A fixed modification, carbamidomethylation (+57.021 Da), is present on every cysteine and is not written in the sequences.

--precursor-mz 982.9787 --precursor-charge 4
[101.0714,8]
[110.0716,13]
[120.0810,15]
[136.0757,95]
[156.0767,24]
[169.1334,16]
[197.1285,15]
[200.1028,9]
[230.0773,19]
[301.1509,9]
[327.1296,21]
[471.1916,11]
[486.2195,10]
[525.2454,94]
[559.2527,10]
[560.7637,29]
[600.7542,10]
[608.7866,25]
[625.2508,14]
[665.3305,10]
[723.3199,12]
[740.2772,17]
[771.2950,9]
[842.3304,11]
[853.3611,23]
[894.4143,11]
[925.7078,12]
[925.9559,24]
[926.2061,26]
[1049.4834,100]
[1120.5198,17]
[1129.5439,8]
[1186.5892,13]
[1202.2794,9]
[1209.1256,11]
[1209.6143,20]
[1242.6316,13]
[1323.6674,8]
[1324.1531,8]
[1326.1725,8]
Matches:
- NDPPM[Oxidation]EAAGFTAQVIILNHPGQISAGYAPVLDCHTAH | 90%
Monoisotopic mass: 3927.8672 Da | Intensity explained: 80% | Bond coverage: 12 of 36 | Observed mass: 3927.886 Da | Order not fixed by the main ion series: N1-D2, P4-A7, G9-V14, L17-Y27, P29-V30, C33-A36
Fragment assignments:
[101.0714,8] = Q immonium
[110.0716,13] = H immonium
[120.0810,15] = F immonium
[136.0757,95] = Y immonium
[156.0767,24] = y1+
[169.1334,16] = internal PV-CO
[197.1285,15] = internal PV
[200.1028,9] = internal AQ
[230.0773,19] = b2+
[301.1509,9] = internal TAQ
[327.1296,21] = b3+
[471.1916,11] = internal PPM[Oxidation]E
[486.2195,10] = ?
[525.2454,94] = y9++
[559.2527,10] = ?
[560.7637,29] = y10++
[600.7542,10] = ?
[608.7866,25] = ?
[625.2508,14] = y5+
[665.3305,10] = ?
[723.3199,12] = ?
[740.2772,17] = y6+
[771.2950,9] = b7+
[842.3304,11] = b8+
[853.3611,23] = y7+
[894.4143,11] = ?
[925.7078,12] = y35++++
[925.9559,24] = y35++++ iso1
[926.2061,26] = y35++++ iso2
[1049.4834,100] = y9+
[1120.5198,17] = y10+
[1129.5439,8] = y21++
[1186.5892,13] = ?
[1202.2794,9] = ?
[1209.1256,11] = ?
[1209.6143,20] = ?
[1242.6316,13] = y23++
[1323.6674,8] = ?
[1324.1531,8] = ?
[1326.1725,8] = ?

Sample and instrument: Source organism: Homo sapiens. Sample conditions: material: prostate tissue (FFPE radical prostatectomy); extract: whole cell protein extract, SAX fractionated; method: Super-SILAC spike-in reference, Q Exactive. Spectra were acquired by HCD fragmentation.